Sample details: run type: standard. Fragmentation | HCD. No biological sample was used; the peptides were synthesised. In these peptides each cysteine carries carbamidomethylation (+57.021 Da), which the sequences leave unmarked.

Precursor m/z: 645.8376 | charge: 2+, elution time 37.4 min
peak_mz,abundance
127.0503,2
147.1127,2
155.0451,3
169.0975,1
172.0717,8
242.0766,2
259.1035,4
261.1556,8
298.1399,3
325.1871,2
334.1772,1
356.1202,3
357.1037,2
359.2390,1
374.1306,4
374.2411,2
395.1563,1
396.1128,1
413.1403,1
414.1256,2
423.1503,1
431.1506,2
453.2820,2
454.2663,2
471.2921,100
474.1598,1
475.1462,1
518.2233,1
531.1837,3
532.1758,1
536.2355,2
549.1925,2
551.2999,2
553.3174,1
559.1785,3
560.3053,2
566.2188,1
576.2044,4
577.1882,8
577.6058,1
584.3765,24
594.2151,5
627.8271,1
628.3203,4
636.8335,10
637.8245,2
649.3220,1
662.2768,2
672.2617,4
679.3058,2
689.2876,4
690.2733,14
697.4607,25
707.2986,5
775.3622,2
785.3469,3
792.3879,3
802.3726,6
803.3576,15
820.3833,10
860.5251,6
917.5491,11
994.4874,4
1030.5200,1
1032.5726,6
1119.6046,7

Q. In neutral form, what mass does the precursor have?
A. 1289.661 Da; that is (m/z − 1.00728) times 2.

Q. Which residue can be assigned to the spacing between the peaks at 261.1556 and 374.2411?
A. The spacing comes out at 113.0855. That corresponds to leucine or isoleucine (L/I), residue mass 113.0841.

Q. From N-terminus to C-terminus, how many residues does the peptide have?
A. Number of residues: 12.

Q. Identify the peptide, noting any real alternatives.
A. GNSDGYIIPINK (0.99)

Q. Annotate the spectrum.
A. 471.2921 [y4]; 697.4607 [y6]; 584.3765 [y5]; 803.3576 [b8-NH3]; 690.2733 [b7-NH3]; 917.5491 [y8]; 820.3833 [b8]; 636.8335 [precursor-H2O++]; 172.0717 [b2]; 261.1556 [y2]; 577.1882 [b6-NH3]; 1119.6046 [y10]; 1032.5726 [y9]; 860.5251 [y7]; 802.3726 [b8-H2O]; 707.2986 [b7]; 594.2151 [b6]; 374.1306 [b4]; 259.1035 [b3]; 576.2044 [b6-H2O]; 689.2876 [b7-H2O]; 356.1202 [b4-H2O]; 792.3879 [a8]; 155.0451 [b2-NH3]; 454.2663 [y4-NH3]; 357.1037 [b4-NH3]; 414.1256 [b5-NH3]; 147.1127 [y1]; 374.2411 [y3]; 560.3053 [y10++]; 431.1506 [b5]; 551.2999 [y10-H2O++]; 679.3058 [a7]; 453.2820 [y4-H2O]; 325.1871 [int PIN]; 242.0766 [b3-NH3]; 423.1503 [int SDGY]; 566.2188 [a6]; 334.1772 [int GYI]; 413.1403 [b5-H2O]; 1030.5200 [b10]

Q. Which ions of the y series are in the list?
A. y1, y2, y3, y4, y5, y6, y7, y8, y9 and y10.

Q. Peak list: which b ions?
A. b2, b3, b4, b5, b6, b7, b8 and b10.

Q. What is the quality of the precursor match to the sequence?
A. Error in ppm: -0.7 (calculated m/z 645.8381).